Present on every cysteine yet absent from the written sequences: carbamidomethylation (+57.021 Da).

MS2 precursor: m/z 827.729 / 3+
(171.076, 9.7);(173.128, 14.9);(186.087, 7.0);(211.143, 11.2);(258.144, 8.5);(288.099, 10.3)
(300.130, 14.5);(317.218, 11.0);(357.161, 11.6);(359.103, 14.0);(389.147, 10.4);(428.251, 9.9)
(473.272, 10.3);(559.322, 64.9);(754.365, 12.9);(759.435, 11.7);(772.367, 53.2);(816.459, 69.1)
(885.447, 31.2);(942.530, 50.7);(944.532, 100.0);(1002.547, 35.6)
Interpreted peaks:
y3	317.22
y6	559.32
y8	759.44
y9	816.46
y11	1002.55
b2	211.14
b7	772.37
b8	885.45
y4-NH3	428.25
b7-H2O	754.37
int(GQ)	186.09
int(VGT)	258.14
int(GGQG)	300.13
int(PMQ)	357.16
int(ICD)	389.15
Proposed sequence: LPMQTSNICDTSMSVGTVGGQGIK
Estimated confidence: 0.90
Calculated monoisotopic mass: 2480.1709 Da
Matched intensity: 63%
Bonds covered: 8 of 23
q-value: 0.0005
Protein: Desmocollin-1 (DSC1, Q08554)
Location: 752-775
Order not shown by the fragments: L1-P2, M3-N7, C9-M13, S14-V15, T17-V18, G19-Q21, G22-K24

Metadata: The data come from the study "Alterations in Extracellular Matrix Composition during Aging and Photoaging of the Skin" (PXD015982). Sample origin: Homo sapiens. Protease used: trypsin. Acquisition was done on LTQ Orbitrap Velos.